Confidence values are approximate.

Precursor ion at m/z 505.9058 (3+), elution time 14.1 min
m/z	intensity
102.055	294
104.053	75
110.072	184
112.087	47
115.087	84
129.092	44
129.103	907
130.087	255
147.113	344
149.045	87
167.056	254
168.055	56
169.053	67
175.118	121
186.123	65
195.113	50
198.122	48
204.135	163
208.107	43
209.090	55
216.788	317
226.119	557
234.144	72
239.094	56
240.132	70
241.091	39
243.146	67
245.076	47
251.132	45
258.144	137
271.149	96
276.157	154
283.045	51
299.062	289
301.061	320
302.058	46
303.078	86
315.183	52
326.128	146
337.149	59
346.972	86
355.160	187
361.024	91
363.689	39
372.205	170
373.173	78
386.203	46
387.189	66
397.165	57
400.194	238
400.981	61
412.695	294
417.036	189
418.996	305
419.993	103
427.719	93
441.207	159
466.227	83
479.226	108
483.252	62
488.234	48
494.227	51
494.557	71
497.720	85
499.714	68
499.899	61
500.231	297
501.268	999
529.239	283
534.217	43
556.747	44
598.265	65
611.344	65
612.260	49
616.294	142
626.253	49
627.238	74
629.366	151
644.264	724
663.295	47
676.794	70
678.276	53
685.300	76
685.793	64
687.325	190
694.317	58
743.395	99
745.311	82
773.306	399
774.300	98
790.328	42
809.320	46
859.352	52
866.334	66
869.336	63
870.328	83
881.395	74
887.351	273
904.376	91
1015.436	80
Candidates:
#1 RNEEDENKPQEK | firm
Mods: none | Formula: C60H98N20O26 | Calculated monoisotopic mass: 1514.6961 Da | Share of listed intensity explained: 58% | Backbone bonds with an ion: 10 of 11 | Source protein: Uncharacterized protein KIAA0513 (KIAA0513, O60268) | Protein positions: 259-270 | Protein's organism: Homo sapiens | Precursor neutral mass: 1514.696 Da | Order not shown by the fragments: R1-N2
Annotation:
147.11	y1
276.16	y2
501.27	y4
251.13	y4^2+
629.37	y5
315.18	y5^2+
743.40	y6
372.21	y6^2+
271.15	b2
400.19	b3
529.24	b4
644.26	b5
773.31	b6
887.35	b7
1015.44	b8
556.75	b9^2+
685.30	b11^2+
129.10	y1-H2O
130.09	y1-NH3
258.14	y2-H2O
386.20	y3-H2O
387.19	y3-NH3
483.25	y4-H2O
611.34	y5-H2O
363.69	y6-NH3^2+
427.72	y7-H2O^2+
626.25	b5-H2O
627.24	b5-NH3
869.34	b7-H2O
870.33	b7-NH3
499.71	b8-NH3^2+
612.26	b10-NH3^2+
676.79	b11-NH3^2+
745.31	a6
859.35	a7
499.90	prec-H2O^3+
500.23	prec-NH3^3+
198.12	int PQ-CO
226.12	int PQ
243.15	int NK
245.08	int ED
337.15	int PQE-H2O
355.16	int PQE
102.06	immonium E
112.09	immonium R-NH3
Likely interfering peptide: MGHAHSGMGK, 2+, precursor 506.73. Ions: y2 204.14, b3 326.13, b4 397.17, y5 479.23, b7 678.28, y7 687.33, b8 809.32, b9 866.33

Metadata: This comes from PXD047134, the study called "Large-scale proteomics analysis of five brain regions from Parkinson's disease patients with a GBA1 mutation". Taxon: Homo sapiens. The sample: material: brain tissue; clinical group: idiopathic Parkinson's disease. The proteins were cleaved with trypsin. Peptides were fragmented with HCD and the spectra were recorded on Q Exactive HF.